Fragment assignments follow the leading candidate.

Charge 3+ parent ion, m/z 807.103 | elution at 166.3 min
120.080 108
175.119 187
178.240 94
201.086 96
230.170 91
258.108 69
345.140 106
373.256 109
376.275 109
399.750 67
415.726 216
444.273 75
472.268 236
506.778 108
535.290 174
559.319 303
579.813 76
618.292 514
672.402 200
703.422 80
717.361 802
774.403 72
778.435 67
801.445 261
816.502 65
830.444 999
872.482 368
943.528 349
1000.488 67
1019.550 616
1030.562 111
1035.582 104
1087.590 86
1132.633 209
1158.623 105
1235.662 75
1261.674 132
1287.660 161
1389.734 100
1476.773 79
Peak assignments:
mz,ion
175.119,y1 +R
373.256,y3 +VV
559.319,y5 +GE
672.402,y6 +L
801.445,y7 +E
872.482,y8 +A
1019.550,y9 +F
1132.633,y10 +I
1261.674,y11 +E
1389.734,y13 +GA
1476.773,y14 +S
618.292,b4
717.361,b5 +V
830.444,b6 +L
943.528,b7 +L
1030.562,b8 +S
1087.590,b9 +G
1158.623,b10 +A
1287.660,b11 +E
201.086,int AE
258.108,int GAE
345.140,int SGAE
120.080,imm(F)
230.170,cleaved tag
What it could be: {"[TMT6plex]-ESGDVLLSGAEIFAELGEVVR": "very high, 99%"}
Modified residues: a TMT 6/10/11-plex tag on the N-terminus
Elemental formula: C104[13C]4H176N25[15N]O36
Calculated monoisotopic mass: 2418.2845 Da
Intensity explained: 79%
Backbone bonds with an ion: 15 of 20
From protein: Ketimine reductase mu-crystallin (CRYM, A0ABI7YTM2)
Order taken from the database: E1-D4, G17-E18

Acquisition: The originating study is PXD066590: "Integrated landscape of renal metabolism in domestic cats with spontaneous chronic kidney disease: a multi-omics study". Biological source: Felis catus. Sample details: material: kidney medulla. Digestion: trypsin. Instrument for these spectra: Orbitrap Fusion Lumos.